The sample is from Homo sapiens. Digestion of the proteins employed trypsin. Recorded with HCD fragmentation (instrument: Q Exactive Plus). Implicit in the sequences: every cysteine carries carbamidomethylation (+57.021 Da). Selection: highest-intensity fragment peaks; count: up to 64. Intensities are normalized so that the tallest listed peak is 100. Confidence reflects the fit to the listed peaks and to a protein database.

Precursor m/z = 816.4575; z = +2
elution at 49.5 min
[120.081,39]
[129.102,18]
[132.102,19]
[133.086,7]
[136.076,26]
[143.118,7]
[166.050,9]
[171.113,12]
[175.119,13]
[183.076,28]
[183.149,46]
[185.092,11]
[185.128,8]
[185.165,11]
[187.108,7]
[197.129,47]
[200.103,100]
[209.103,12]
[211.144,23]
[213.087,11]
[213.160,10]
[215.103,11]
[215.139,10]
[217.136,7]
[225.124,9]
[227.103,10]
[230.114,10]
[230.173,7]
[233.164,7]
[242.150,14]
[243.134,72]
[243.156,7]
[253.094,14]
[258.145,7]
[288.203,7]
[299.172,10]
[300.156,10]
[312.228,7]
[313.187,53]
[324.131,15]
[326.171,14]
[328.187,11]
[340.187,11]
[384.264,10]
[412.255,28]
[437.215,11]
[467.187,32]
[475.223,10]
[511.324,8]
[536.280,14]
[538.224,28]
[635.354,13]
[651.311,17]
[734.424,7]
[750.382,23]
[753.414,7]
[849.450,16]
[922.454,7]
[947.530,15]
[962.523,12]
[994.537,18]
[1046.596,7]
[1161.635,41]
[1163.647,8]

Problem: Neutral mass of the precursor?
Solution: Applying (m/z − 1.00728) × 2 yields 1630.900 Da.

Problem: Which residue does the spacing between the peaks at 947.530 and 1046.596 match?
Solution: The spacing of 99.066 matches valine (V), whose residue mass is 99.068.

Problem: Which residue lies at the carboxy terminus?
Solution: L/I (leucine or isoleucine).

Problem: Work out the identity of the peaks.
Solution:
132.102	y1
183.076	b2-NH3
200.103	b2
243.134	y2-H2O
312.228	internal LVV
313.187	b3
324.131	internal AHD
326.171	internal DPI
340.187	internal PIE
384.264	a4
412.255	b4
437.215	internal IAHD
467.187	internal HDVD
511.324	b5
947.530	b9
1046.596	b10
1161.635	b11

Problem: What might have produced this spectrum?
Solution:
  AQLVVIAHDVDPIEL (confident)

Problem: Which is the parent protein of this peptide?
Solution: Large ribosomal subunit protein eL8 (RPL7A, P62424), residues 152 to 166.